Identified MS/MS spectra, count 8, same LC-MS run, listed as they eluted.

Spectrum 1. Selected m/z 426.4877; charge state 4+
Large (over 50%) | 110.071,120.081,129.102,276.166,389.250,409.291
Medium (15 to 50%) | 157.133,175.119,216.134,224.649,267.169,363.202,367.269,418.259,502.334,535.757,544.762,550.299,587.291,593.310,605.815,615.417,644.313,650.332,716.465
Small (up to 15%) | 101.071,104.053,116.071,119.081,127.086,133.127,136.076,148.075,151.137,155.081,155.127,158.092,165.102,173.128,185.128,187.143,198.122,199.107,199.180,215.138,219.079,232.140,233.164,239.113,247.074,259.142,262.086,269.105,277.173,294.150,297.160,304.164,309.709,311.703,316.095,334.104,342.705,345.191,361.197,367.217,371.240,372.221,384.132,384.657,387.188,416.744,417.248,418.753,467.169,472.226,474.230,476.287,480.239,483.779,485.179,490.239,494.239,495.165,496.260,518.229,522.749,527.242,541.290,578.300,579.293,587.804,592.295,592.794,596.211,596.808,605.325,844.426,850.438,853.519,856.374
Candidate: SKFLQDMHTLLLTR
Estimated confidence: 99%
Precursor error: -1.1 ppm
Labelled peaks: 175.119 y1, 276.166 y2, 389.250 y3, 502.334 y4, 615.417 y5, 716.465 y6, 853.519 y7, 550.299 y9++, 216.134 b2, 363.202 b3, 476.287 b4, 494.239 b8++, 544.762 b9++, 158.092 y1-NH3, 259.142 y2-NH3, 371.240 y3-H2O, 372.221 y3-NH3, 418.259 y7-H2O++, 418.753 y7-NH3++, 483.779 y8-H2O++, 541.290 y9-H2O++, 605.325 y10-H2O++, 605.815 y10-NH3++, 198.122 b2-H2O, 199.107 b2-NH3, 345.191 b3-H2O, 535.757 b9-H2O++, 592.295 b10-H2O++, 592.794 b10-NH3++, 187.143 TL-CO internal, 215.138 TL internal, 219.079 DM-CO internal, 239.113 HT internal, 247.074 DM internal, 269.105 MH internal, 384.132 DMH internal, 485.179 DMHT internal, 101.071 imm. Q, 104.053 imm. M, 110.071 imm. H, 120.081 imm. F

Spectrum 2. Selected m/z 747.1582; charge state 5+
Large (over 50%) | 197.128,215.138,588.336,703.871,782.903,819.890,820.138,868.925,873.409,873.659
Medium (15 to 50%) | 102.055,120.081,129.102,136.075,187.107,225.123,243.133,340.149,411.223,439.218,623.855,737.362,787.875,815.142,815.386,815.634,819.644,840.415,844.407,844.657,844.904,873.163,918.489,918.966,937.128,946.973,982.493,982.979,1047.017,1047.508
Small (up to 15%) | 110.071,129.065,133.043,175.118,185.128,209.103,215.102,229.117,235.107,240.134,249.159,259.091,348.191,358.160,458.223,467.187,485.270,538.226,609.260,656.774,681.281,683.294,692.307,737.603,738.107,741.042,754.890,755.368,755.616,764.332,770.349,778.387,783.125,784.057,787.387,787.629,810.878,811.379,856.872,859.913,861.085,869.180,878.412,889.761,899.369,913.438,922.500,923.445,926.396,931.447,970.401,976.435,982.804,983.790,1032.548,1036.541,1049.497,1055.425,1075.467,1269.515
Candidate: ELDVEEAHAASTEEKEAGVGN(deam)GTC(cam)APVRLPFSGFR
Estimated confidence: 99%
Precursor error: +0.3 ppm
Labelled peaks: 175.118 y1, 588.336 y10++, 623.855 y11++, 703.871 y12++, 782.903 y14++, 840.415 y15++, 868.925 y16++, 946.973 y18++, 982.493 y19++, 1047.017 y20++, 741.042 y21+++, 784.057 y22+++, 889.761 y25+++, 913.438 y26+++, 937.128 y27+++, 982.804 y28+++, 1049.497 y30+++, 243.133 b2, 358.160 b3, 859.913 y16-H2O++, 225.123 b2-H2O, 340.149 b3-H2O, 439.218 b4-H2O, 976.435 b9-H2O, 811.379 b15-H2O++, 1075.467 b21-H2O++, 102.055 a1, 215.138 a2, 458.223 EKEA internal, 467.187 EEAH internal, 110.071 imm. H, 120.081 imm. F, 133.043 imm. C(cam)

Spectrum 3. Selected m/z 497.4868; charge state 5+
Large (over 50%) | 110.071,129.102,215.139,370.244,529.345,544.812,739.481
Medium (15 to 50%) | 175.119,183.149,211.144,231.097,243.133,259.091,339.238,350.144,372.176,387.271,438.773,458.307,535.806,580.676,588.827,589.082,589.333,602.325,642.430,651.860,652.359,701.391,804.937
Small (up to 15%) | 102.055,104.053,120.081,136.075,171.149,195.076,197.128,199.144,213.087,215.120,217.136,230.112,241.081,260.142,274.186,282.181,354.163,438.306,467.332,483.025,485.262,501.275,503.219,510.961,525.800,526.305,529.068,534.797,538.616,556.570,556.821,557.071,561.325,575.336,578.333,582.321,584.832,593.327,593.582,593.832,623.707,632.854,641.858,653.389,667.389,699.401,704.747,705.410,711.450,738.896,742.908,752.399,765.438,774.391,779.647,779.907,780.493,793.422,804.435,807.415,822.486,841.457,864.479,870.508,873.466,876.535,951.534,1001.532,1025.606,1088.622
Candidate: LEELMKPLKVVDPDHPLAALVR
Estimated confidence: 99%
Precursor error: -0.2 ppm
Labelled peaks: 175.119 y1, 274.186 y2, 387.271 y3, 458.307 y4, 529.345 y5, 642.430 y6, 739.481 y7, 370.244 y7++, 876.535 y8, 438.773 y8++, 1088.622 y10, 544.812 y10++, 602.325 y11++, 651.860 y12++, 701.391 y13++, 765.438 y14++, 870.508 y16++, 580.676 y16+++, 704.747 y19+++, 243.133 b2, 372.176 b3, 485.262 b4, 841.457 b7, 804.435 b14++, 652.359 b17+++, 535.806 y10-H2O++, 593.327 y11-H2O++, 354.163 b3-H2O, 215.139 a2, 171.149 VV-CO internal, 183.149 PL-CO internal, 199.144 VV internal, 211.144 PL internal, 213.087 DP internal, 231.097 EE-CO internal, 241.081 EE-H2O internal, 259.091 EE internal, 260.142 MK internal, 282.181 PLA internal, 339.238 KPL internal, 350.144 PDH internal, 438.306 PLKV internal, 467.332 KPLK internal, 503.219 EELM internal, 102.055 imm. E, 104.053 imm. M, 110.071 imm. H, 804.937 b14++ isotope

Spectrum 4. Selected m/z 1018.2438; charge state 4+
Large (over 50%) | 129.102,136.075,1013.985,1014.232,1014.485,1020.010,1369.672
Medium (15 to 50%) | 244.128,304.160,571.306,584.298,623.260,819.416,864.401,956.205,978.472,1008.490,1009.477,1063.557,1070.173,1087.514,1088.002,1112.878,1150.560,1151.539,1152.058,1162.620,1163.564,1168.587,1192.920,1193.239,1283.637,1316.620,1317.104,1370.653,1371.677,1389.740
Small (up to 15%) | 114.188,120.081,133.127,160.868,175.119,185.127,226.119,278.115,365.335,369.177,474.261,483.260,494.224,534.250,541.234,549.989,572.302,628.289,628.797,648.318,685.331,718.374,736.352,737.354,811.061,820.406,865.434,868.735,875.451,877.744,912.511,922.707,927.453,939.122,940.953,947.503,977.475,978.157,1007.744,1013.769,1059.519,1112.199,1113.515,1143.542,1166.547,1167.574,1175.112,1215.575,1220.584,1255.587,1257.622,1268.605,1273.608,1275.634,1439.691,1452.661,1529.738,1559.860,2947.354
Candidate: YSDKELQYIDAISNKQGELENYVSDGYKTALTEER
Estimated confidence: 99%
Precursor error: +0.5 ppm
Labelled peaks: 175.119 y1, 304.160 y2, 534.250 y4, 718.374 y6, 819.416 y7, 947.503 y8, 474.261 y8++, 1167.574 y10, 584.298 y10++, 1369.672 y12, 685.331 y12++, 1087.514 y19++, 1151.539 y20++, 1215.575 y21++, 877.744 y23+++, 939.122 y25+++, 1112.199 y29+++, 1192.920 y31+++, 494.224 b4, 623.260 b5, 736.352 b6, 864.401 b7, 1255.587 b10, 628.289 b10++, 1439.691 b12, 977.475 b17++, 1150.560 y10-NH3, 1009.477 b8-H2O, 1013.985 p-NH3++++, 136.075 imm. Y, 1014.232 p-NH3++++ isotope, 1014.485 p-NH3++++ 2nd isotope

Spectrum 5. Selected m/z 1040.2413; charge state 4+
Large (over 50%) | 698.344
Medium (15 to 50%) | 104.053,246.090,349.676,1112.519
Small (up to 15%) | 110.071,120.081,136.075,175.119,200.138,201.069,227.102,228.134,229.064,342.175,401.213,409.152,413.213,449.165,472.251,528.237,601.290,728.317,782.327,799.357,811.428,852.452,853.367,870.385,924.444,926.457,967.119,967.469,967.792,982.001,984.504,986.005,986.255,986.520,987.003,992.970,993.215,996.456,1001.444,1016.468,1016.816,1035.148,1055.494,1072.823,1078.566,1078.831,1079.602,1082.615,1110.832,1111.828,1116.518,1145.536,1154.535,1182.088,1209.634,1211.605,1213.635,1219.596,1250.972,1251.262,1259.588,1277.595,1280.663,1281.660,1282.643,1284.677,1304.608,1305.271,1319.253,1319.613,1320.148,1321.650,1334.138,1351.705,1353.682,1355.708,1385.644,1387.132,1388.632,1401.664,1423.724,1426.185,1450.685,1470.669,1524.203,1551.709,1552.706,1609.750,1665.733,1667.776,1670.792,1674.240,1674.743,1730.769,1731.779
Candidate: MNYSDAIVWLKEHDVKKEDGTFYEFGEDIPEAPER
Estimated confidence: 90%
Precursor error: -0.1 ppm
Labelled peaks: 175.119 y1, 401.213 y3, 472.251 y4, 601.290 y5, 698.344 y6, 349.676 y6++, 811.428 y7, 926.457 y8, 1055.494 y9, 1112.519 y10, 1259.588 y11, 1388.632 y12, 1551.709 y13, 246.090 b2, 409.152 b3, 1321.650 b11, 1450.685 b12, 1385.644 b23++, 967.119 b24+++, 1035.148 b26+++, 1674.240 b28++, 1116.518 b28+++, 1277.595 y22-NH3++, 229.064 b2-NH3, 1665.733 b28-NH3++, 227.102 PE internal, 449.165 FGED internal, 104.053 imm. M, 110.071 imm. H, 120.081 imm. F, 136.075 imm. Y, 1552.706 y13 isotope, 1674.743 b28++ isotope

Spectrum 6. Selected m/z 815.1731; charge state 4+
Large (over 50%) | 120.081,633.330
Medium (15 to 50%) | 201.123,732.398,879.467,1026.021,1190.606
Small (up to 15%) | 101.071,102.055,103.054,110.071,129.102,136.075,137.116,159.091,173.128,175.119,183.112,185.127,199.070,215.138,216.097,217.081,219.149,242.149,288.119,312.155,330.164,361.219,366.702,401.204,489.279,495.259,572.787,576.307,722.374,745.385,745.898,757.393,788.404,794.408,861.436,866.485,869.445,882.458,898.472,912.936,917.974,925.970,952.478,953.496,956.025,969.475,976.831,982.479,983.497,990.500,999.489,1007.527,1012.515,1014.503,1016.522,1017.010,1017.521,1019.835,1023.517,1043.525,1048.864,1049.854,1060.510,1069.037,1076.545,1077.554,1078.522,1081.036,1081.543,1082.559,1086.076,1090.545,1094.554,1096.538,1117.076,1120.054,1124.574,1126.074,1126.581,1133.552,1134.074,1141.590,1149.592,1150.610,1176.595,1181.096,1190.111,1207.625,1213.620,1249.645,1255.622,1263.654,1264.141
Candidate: ISEAC(cam)SLAQQSGDHRLALLLSQFVGSQSVR
Estimated confidence: 99%
Precursor error: +0.3 ppm
Labelled peaks: 175.119 y1, 361.219 y3, 489.279 y4, 576.307 y5, 633.330 y6, 732.398 y7, 366.702 y7++, 879.467 y8, 1007.527 y9, 1094.554 y10, 1207.625 y11, 976.831 y27+++, 1048.864 y29+++, 201.123 b2, 330.164 b3, 401.204 b4, 912.936 b17++, 969.475 b18++, 1026.021 b19++, 1082.559 b20++, 1126.074 b21++, 1190.111 b22++, 1263.654 b23++, 990.500 y9-NH3, 495.259 y9-H2O++, 1076.545 y10-H2O, 1190.606 y11-NH3, 183.112 b2-H2O, 312.155 b3-H2O, 1017.010 b19-H2O++, 1117.076 b21-H2O++, 1181.096 b22-H2O++, 173.128 a2, 185.127 LA internal, 199.070 SE-H2O internal, 216.097 QS internal, 217.081 SE internal, 288.119 SEA internal, 101.071 imm. Q, 102.055 imm. E, 110.071 imm. H, 120.081 imm. F, 1126.581 b21++ isotope

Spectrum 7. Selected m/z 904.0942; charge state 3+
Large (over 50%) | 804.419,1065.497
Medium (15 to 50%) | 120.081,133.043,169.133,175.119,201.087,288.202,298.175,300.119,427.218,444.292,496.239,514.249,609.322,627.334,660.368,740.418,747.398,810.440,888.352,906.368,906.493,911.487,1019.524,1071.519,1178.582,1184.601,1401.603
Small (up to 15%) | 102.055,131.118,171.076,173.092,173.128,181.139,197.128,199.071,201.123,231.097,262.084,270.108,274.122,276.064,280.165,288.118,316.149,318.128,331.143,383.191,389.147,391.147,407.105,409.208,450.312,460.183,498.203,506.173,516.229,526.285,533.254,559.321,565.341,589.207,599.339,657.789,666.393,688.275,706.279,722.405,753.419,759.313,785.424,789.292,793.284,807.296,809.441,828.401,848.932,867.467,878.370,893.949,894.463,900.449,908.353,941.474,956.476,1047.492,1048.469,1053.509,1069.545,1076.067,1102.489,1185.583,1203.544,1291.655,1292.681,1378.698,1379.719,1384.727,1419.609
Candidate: AESIDC(cam)MVPVTESLLC(cam)TGSTDGVIR
Estimated confidence: 99%
Precursor error: -1.9 ppm
Labelled peaks: 175.119 y1, 288.202 y2, 444.292 y4, 559.321 y5, 280.165 y5++, 660.368 y6, 747.398 y7, 804.419 y8, 1065.497 y10, 533.254 y10++, 1178.582 y11, 1291.655 y12, 1378.698 y13, 201.087 b2, 288.118 b3, 516.229 b5, 807.296 b7, 906.368 b8, 1102.489 b10, 1203.544 b11, 1419.609 b13, 1047.492 y10-H2O, 1048.469 y10-NH3, 893.949 y17-H2O++, 270.108 b3-H2O, 383.191 b4-H2O, 789.292 b7-H2O, 888.352 b8-H2O, 1401.603 b13-H2O, 173.092 a2, 878.370 a8, 169.133 VP-CO internal, 173.128 SI-CO internal, 197.128 VP internal, 201.123 SI internal, 231.097 TE internal, 262.084 C(cam)T internal, 274.122 LC(cam) internal, 276.064 DC(cam) internal, 298.175 PVT internal, 300.119 TES-H2O internal, 316.149 SID internal, 318.128 TES internal, 389.147 IDC(cam) internal, 391.147 C(cam)MV internal, 407.105 DC(cam)M internal, 427.218 PVTE internal, 506.173 DC(cam)MV internal, 514.249 PVTES internal, 627.334 PVTESL internal, 102.055 imm. E, 133.043 imm. C(cam)

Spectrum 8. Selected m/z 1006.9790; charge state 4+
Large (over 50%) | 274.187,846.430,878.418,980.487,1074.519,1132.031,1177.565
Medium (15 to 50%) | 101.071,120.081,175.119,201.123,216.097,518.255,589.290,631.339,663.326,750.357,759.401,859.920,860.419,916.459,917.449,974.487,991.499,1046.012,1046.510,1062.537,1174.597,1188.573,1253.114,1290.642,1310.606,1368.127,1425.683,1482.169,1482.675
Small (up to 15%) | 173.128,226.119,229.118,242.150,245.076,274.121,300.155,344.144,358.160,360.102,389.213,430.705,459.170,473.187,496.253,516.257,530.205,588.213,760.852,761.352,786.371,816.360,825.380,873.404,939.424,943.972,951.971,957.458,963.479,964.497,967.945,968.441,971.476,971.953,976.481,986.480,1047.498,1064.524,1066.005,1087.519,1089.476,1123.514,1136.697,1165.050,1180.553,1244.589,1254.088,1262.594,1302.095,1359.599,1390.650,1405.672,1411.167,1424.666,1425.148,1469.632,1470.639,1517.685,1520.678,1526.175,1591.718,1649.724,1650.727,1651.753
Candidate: VREMFSQLADLDDELDGMGAIGRDTDSLQSQIEDVR
Estimated confidence: 99%
Precursor error: +2.0 ppm
Labelled peaks: 175.119 y1, 274.187 y2, 389.213 y3, 518.255 y4, 631.339 y5, 759.401 y6, 846.430 y7, 974.487 y8, 1174.597 y10, 859.920 y15++, 916.459 y16++, 951.971 y17++, 980.487 y18++, 1046.012 y19++, 1074.519 y20++, 1132.031 y21++, 1188.573 y22++, 1310.606 y24++, 1368.127 y25++, 1424.666 y26++, 1482.169 y27++, 1517.685 y28++, 516.257 b4, 663.326 b5, 750.357 b6, 878.418 b7, 991.499 b8, 496.253 b8++, 1062.537 b9, 1177.565 b10, 589.290 b10++, 1290.642 b11, 1405.672 b12, 760.852 b13++, 1649.724 b14, 825.380 b14++, 939.424 b16++, 967.945 b17++, 957.458 y8-NH3, 971.476 y18-H2O++, 1066.005 y20-NH3++, 1123.514 y21-NH3++, 1244.589 y23-NH3++, 1302.095 y24-NH3++, 1359.599 y25-NH3++, 120.081 b2-NH3++, 430.705 b7-H2O++, 816.360 b14-H2O++, 873.404 b15-NH3++, 173.128 SL-CO internal, 201.123 SL internal, 216.097 SQ internal, 229.118 DL internal, 242.150 QL internal, 245.076 DE internal, 300.155 LAD internal, 344.144 DLD internal, 358.160 DEL internal, 360.102 DDE internal, 459.170 DLDD internal, 473.187 LDDE internal, 101.071 imm. Q, 761.352 b13++ isotope, 860.419 y15++ isotope, 968.441 b17++ isotope, 1046.510 y19++ isotope, 1482.675 y27++ isotope, 1650.727 b14 isotope

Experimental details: Organism of origin: Homo sapiens. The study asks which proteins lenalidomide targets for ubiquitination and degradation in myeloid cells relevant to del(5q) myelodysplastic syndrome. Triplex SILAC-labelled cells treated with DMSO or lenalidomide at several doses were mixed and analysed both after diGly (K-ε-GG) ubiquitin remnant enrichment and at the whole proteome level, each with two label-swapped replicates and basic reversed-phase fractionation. Conditions of this sample: extract: whole proteome; method: triplex SILAC (light/medium/heavy), basic reversed-phase fractionation, Q Exactive; silac mix: light lenalidomide 1 uM, medium lenalidomide 10 uM, heavy DMSO; fraction: 08. The sample was digested using trypsin. The technique used to fragment the peptides was HCD.